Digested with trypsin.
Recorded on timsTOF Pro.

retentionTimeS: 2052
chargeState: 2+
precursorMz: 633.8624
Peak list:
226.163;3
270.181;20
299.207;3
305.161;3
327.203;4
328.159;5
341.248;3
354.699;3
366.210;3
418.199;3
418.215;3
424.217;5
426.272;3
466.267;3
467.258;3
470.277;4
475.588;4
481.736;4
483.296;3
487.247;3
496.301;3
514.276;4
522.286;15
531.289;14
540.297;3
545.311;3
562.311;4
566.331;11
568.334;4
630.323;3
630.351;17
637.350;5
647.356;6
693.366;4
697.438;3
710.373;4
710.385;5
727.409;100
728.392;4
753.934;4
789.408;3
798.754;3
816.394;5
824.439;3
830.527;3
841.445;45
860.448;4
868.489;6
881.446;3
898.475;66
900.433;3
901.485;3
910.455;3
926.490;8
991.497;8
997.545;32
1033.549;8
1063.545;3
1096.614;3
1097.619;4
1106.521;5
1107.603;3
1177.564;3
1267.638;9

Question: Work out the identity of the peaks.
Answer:
- y3 +NER, 418.199
- y4 +L, 531.289
- y5 +V, 630.351
- y6 +P, 727.409
- y7 +N, 841.445
- y8 +G, 898.475
- y9 +V, 997.545
- y10 +V, 1096.614
- b3 +GIV, 270.181
- b5 +VG, 426.272
- y6-NH3, 710.385
- y8-NH3, 881.446
- y10-NH3++, 540.297
- internal VLN, 327.203
- y10 isotope, 1097.619

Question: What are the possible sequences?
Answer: GIVVGNPVLNER
Est. probability: 99%